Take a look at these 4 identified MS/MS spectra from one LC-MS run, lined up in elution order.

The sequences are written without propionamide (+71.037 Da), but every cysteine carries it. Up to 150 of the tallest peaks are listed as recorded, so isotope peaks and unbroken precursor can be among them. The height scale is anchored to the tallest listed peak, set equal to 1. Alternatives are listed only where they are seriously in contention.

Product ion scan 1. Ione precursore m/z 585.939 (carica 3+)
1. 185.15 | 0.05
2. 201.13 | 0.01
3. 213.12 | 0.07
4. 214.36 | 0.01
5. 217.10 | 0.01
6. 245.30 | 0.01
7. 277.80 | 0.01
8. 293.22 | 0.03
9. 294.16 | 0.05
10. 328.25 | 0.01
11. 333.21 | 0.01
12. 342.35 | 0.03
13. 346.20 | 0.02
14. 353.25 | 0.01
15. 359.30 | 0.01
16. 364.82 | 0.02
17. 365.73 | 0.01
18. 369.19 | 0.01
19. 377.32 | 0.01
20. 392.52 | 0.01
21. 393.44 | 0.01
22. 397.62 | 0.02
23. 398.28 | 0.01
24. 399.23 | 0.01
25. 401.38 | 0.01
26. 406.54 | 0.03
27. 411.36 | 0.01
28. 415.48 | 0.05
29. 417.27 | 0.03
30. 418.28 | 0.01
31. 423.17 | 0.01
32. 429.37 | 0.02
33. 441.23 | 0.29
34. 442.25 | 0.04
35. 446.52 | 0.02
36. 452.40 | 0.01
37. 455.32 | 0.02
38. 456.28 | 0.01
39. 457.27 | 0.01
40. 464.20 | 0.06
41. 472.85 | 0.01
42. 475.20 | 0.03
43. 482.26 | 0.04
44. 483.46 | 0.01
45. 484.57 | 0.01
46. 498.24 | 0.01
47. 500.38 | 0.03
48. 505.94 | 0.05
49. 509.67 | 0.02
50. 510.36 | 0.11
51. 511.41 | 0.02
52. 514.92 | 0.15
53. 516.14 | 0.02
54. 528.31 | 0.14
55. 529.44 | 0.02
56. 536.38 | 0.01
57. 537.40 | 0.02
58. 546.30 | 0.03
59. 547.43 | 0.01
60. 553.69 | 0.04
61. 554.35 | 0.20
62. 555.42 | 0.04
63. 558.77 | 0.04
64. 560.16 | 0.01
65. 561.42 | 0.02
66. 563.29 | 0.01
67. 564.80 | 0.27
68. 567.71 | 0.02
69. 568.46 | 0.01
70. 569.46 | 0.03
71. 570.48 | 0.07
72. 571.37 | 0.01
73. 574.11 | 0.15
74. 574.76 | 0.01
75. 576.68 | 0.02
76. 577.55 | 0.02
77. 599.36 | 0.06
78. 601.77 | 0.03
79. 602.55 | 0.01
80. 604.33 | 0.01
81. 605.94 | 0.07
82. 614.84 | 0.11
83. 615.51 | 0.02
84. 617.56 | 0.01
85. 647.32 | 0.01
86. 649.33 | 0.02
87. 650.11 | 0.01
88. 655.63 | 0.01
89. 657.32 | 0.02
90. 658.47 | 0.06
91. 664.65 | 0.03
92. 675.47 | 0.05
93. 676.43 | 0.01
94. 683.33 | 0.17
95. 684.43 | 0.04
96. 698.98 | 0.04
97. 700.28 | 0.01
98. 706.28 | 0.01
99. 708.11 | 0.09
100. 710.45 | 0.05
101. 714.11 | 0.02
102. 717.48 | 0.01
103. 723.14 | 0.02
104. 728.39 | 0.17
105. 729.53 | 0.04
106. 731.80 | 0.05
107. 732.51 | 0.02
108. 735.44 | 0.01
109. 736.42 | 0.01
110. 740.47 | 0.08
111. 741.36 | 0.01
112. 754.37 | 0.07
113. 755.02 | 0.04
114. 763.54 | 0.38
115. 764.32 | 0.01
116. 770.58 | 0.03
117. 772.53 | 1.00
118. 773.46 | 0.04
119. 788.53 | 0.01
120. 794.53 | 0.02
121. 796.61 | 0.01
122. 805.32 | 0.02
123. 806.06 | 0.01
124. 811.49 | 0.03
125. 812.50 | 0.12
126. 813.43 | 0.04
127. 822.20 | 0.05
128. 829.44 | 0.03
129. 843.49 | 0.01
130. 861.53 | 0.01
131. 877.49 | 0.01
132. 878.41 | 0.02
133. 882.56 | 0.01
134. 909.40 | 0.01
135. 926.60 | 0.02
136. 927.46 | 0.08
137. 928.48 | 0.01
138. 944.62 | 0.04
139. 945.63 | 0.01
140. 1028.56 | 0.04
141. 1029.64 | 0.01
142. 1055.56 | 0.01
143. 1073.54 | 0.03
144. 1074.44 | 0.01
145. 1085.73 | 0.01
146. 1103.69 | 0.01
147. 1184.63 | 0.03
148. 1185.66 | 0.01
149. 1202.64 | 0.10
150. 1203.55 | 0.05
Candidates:
1. LVESVAETDEELM(ox)M(ox)K (0.99)
PTMs: oxidation on M13 and oxidation on M14
Elemental formula: C72H122N16O30S2
Bonds covered: 12 of 14
Neutral mass: 1754.795 Da
Peak identities:
a2: 185.15
b2: 213.12
y2: 294.16
b4: 429.37
y3: 441.23
y3+i: 442.25
a5: 500.38
b5-H2O: 510.36
b5-H2O+i: 511.41
y8^2: 514.92
b5: 528.31
b5+i: 529.44
y4: 554.35
y4+i: 555.42
b6: 599.36
b11^2: 601.77
y10^2: 614.84
b12^2: 658.47
y5: 683.33
y5+i: 684.43
y12^2: 708.11
b7-H2O: 710.45
b7: 728.39
b7+i: 729.53
y13-H2O^2: 763.54
y13^2: 772.53
b8-H2O: 811.49
y6: 812.50
y6+i: 813.43
b8: 829.44
y7: 927.46
y7+i: 928.48
b9: 944.62
b9+i: 945.63
y8: 1028.56
y8+i: 1029.64
b10: 1073.54
b10+i: 1074.44
b11: 1202.64
b11+i: 1203.55

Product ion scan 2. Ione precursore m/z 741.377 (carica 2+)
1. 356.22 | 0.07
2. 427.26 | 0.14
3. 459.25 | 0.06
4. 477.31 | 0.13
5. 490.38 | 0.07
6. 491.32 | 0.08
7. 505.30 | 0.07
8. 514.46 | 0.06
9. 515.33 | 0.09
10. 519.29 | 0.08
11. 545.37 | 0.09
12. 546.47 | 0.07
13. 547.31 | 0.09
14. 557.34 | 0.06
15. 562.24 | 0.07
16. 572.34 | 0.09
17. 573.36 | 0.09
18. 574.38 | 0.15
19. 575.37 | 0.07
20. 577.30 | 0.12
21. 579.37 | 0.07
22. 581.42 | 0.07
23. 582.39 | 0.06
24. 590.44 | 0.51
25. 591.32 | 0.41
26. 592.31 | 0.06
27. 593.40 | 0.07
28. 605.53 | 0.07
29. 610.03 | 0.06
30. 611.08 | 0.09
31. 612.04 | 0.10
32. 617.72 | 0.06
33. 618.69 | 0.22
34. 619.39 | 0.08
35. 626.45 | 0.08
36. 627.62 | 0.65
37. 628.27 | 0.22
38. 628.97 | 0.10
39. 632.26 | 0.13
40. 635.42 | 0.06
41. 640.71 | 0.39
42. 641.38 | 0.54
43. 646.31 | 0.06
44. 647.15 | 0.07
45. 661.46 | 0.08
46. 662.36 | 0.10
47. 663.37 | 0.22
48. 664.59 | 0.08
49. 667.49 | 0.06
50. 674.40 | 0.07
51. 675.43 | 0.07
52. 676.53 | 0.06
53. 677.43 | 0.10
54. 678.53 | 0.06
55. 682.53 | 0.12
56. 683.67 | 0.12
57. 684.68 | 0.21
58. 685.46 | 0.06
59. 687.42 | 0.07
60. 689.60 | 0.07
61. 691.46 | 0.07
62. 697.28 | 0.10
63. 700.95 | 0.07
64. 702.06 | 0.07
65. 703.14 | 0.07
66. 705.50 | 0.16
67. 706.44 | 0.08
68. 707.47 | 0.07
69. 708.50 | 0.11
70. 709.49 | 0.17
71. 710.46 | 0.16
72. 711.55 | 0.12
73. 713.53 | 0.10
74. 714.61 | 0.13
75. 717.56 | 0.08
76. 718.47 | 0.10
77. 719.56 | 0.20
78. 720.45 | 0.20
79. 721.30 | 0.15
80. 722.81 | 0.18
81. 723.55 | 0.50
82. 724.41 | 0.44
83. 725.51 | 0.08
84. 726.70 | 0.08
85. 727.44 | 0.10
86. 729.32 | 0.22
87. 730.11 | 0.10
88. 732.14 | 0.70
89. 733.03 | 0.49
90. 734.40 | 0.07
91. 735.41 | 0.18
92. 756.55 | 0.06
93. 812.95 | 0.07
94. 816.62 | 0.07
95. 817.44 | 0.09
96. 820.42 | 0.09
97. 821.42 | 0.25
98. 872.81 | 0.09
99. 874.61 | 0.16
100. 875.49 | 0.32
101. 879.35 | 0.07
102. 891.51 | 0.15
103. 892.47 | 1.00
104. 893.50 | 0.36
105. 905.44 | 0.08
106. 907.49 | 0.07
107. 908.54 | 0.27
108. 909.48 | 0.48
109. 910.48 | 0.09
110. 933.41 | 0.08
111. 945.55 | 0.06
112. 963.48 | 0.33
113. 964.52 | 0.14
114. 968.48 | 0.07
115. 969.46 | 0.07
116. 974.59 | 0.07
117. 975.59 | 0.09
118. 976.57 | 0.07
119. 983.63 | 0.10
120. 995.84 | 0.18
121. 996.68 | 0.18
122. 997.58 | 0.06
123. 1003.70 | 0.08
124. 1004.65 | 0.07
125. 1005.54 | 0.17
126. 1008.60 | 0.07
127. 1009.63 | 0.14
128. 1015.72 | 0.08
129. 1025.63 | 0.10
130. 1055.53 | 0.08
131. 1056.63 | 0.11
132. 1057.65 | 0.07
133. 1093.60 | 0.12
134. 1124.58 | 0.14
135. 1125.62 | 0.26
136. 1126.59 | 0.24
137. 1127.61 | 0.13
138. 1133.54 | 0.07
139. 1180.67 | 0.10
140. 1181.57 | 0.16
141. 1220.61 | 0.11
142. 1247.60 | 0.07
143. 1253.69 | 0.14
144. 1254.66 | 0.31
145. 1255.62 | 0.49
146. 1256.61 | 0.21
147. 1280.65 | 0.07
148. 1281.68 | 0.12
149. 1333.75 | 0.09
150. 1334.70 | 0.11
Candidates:
1. IIEYAPAFSLDDK (0.99)
PTMs: none
Elemental formula: C69H104N14O22
Bonds covered: 9 of 12
Neutral mass: 1480.739 Da
Peak identities:
b3: 356.22
y4: 490.38
a4: 491.32
b4: 519.29
b5-H2O: 572.34
y5: 577.30
b5: 590.44
b6: 687.42
y6: 724.41
y6+i: 725.51
p-H2O^2: 732.14
y8-NH3: 875.49
y8: 892.47
y8+i: 893.50
b8: 905.44
y9-H2O: 945.55
y9: 963.48
y9+i: 964.52
b9-H2O: 974.59
y10: 1126.59
y10+i: 1127.61
b11: 1220.61
y11: 1255.62
y11+i: 1256.61

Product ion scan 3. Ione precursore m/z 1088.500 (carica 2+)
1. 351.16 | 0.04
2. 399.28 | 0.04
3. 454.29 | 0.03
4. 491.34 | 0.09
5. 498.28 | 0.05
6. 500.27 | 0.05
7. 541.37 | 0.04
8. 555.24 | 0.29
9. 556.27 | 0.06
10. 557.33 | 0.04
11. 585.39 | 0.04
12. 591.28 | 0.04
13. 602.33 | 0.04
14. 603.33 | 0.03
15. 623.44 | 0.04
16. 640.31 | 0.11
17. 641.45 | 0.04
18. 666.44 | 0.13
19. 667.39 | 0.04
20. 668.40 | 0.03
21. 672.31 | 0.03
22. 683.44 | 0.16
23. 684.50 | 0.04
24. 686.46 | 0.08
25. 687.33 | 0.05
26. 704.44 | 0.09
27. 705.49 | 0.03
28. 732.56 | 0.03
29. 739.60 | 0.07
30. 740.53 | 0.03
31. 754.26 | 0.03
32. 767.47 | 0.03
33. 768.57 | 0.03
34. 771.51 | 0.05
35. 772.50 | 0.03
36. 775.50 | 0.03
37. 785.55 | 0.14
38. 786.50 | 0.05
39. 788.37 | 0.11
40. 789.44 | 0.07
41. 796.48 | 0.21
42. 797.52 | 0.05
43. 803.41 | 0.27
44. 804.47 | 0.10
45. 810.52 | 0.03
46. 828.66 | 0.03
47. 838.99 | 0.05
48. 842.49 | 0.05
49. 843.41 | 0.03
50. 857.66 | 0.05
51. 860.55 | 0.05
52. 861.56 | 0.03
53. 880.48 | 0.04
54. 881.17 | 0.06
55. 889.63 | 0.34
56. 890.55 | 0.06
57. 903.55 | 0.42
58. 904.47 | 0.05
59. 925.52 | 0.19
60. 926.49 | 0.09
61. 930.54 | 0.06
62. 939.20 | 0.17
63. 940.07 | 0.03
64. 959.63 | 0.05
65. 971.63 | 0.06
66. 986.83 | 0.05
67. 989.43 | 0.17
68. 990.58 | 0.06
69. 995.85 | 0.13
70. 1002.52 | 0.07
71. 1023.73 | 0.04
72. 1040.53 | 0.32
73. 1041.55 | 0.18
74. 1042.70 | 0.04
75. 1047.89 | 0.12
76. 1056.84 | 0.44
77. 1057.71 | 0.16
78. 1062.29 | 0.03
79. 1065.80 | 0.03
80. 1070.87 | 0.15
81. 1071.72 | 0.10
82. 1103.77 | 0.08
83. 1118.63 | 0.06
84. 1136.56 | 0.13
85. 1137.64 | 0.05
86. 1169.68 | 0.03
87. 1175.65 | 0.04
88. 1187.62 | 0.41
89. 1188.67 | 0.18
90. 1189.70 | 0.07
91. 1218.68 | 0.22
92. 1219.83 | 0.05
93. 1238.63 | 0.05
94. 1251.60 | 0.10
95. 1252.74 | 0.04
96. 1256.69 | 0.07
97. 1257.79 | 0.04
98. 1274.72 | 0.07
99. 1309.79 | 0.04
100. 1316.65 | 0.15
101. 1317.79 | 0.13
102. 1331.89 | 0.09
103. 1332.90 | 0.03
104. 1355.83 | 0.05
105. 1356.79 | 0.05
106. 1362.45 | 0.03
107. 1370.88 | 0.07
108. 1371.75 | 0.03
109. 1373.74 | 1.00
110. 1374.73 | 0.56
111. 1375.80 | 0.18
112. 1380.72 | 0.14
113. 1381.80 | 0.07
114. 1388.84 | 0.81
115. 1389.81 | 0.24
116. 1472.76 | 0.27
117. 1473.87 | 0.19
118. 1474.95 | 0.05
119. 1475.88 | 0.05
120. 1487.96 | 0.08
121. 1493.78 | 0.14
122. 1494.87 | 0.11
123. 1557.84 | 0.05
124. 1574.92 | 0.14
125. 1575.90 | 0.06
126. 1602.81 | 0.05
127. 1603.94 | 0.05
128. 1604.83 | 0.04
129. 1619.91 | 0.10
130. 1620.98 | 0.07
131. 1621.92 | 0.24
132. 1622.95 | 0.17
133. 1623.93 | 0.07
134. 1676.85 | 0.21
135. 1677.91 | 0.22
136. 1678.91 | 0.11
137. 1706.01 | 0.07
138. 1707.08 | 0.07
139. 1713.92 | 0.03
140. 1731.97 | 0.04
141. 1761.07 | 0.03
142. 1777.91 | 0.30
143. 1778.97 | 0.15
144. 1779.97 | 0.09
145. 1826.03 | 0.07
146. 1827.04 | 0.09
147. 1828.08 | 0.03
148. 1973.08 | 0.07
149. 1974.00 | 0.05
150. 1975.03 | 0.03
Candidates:
1. ADLVTGM(ox)VGEFDELQGFM(ox)GK (0.99)
PTMs: oxidation on M7 and oxidation on M18
Elemental formula: C94H146N22O33S2
Bonds covered: 16 of 19
Neutral mass: 2174.985 Da
Peak identities:
y3: 351.16
b4: 399.28
y4: 498.28
b5: 500.27
y5: 555.24
y5+i: 556.27
y6-NH3: 666.44
y6-NH3+i: 667.39
y6: 683.44
y6+i: 684.50
b7-H2O: 686.46
b7-H2O+i: 687.33
b7: 704.44
b7+i: 705.49
a8: 775.50
b8-H2O: 785.55
b8-H2O+i: 786.50
y7: 796.48
y7+i: 797.52
b8: 803.41
b8+i: 804.47
b9-H2O: 842.49
b9-H2O+i: 843.41
b9: 860.55
b9+i: 861.56
y16^2: 889.63
y8: 925.52
y8+i: 926.49
y17^2: 939.20
b10-H2O: 971.63
b10: 989.43
b10+i: 990.58
y18^2: 995.85
y9: 1040.53
y9+i: 1041.55
b11-H2O: 1118.63
b11: 1136.56
b11+i: 1137.64
y10-H2O: 1169.68
y10: 1187.62
y10+i: 1188.67
b12: 1251.60
b12+i: 1252.74
y11: 1316.65
y11+i: 1317.79
y12: 1373.74
y12+i: 1374.73
b13: 1380.72
b13+i: 1381.80
y13: 1472.76
y13+i: 1473.87
b14: 1493.78
b14+i: 1494.87
y14-NH3: 1602.81
b15-H2O: 1603.94
y14: 1619.91
y14+i: 1620.98
b15: 1621.92
b15+i: 1622.95
y15: 1676.85
y15+i: 1677.91
y16: 1777.91
y16+i: 1778.97
b17: 1826.03
b17+i: 1827.04

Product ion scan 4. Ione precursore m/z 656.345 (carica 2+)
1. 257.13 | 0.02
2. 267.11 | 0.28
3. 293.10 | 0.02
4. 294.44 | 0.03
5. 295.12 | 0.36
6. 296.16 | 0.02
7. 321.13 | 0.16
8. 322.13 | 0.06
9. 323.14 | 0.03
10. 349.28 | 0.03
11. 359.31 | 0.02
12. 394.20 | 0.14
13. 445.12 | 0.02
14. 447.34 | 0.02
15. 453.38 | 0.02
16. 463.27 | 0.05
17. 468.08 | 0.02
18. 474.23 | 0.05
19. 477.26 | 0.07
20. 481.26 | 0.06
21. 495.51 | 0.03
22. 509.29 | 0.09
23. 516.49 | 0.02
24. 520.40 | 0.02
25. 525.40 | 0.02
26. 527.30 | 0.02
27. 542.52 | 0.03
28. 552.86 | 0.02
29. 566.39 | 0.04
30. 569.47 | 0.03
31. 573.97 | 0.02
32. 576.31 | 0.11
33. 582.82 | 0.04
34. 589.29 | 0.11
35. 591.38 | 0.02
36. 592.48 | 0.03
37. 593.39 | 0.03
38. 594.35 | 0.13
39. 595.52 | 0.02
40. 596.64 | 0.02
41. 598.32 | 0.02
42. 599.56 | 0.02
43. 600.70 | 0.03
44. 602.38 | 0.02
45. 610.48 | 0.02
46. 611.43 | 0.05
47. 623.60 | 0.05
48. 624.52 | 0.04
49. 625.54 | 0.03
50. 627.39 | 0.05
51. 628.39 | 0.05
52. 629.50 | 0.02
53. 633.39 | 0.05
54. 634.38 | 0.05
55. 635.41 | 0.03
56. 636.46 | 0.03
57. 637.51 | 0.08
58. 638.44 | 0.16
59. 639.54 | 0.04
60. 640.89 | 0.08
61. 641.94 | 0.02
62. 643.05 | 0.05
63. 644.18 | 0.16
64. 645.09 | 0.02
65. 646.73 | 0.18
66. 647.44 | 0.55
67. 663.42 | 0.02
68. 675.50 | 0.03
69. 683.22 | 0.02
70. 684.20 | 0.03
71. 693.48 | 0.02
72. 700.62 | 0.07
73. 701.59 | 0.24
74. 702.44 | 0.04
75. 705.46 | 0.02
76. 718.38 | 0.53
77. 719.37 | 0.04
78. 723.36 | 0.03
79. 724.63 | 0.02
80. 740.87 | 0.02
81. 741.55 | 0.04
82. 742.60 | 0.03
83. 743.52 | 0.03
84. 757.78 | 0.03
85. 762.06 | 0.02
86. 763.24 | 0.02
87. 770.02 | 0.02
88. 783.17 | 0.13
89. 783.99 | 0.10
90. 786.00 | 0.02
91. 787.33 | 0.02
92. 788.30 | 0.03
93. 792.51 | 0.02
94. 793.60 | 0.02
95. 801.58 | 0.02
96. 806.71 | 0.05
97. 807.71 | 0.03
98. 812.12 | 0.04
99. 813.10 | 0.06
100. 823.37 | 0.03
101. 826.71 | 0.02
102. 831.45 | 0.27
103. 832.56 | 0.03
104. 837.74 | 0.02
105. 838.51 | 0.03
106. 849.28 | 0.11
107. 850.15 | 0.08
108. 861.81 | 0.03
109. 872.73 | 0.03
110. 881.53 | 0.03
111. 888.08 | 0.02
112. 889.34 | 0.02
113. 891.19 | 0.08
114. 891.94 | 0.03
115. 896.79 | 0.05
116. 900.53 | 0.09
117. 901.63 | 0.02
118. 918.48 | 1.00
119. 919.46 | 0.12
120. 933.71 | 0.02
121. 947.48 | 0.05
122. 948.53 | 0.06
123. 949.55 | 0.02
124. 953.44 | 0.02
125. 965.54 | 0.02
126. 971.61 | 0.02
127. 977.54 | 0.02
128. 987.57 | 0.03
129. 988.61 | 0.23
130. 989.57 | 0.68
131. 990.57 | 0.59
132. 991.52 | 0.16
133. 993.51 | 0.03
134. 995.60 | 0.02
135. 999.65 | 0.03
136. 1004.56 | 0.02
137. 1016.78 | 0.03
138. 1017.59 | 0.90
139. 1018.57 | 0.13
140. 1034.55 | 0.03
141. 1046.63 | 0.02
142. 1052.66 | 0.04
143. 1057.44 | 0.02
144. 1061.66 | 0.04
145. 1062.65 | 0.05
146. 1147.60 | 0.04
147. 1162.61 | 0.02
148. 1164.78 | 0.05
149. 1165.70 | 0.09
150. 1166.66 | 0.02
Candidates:
1. FFVSLEDDVIK (0.99)
PTMs: none
Elemental formula: C62H94N12O19
Bonds covered: 8 of 10
Neutral mass: 1310.675 Da
Peak identities:
a2: 267.11
b2: 295.12
y3: 359.31
b3: 394.20
b4-H2O: 463.27
y4: 474.23
b4: 481.26
y9^2: 509.29
b5-H2O: 576.31
y5: 589.29
b5: 594.35
b5+i: 595.52
p-H2O^2: 647.44
b6-H2O: 705.46
y6: 718.38
y6+i: 719.37
b6: 723.36
y7: 831.45
y7+i: 832.56
y8-H2O: 900.53
y8-H2O+i: 901.63
y8: 918.48
y8+i: 919.46
b8: 953.44
y9: 1017.59
y9+i: 1018.57
b9-H2O: 1034.55
b10: 1165.70
b10+i: 1166.66

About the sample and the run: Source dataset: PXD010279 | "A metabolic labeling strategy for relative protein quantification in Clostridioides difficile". Material from Clostridioides difficile 630 was analysed. Sample details: strain: 630Δerm; material: cells; extract: cytosolic protein fraction; medium: brain heart infusion (BHI) complex medium; time: late exponential phase; internal standard: 15N-labelled cells grown on 15N-CDCM. Protein cleavage by trypsin. Precursors were fragmented using CID; instrument: LTQ Orbitrap Velos. Fragments were measured at unit resolution, so match them within 0.5 m/z.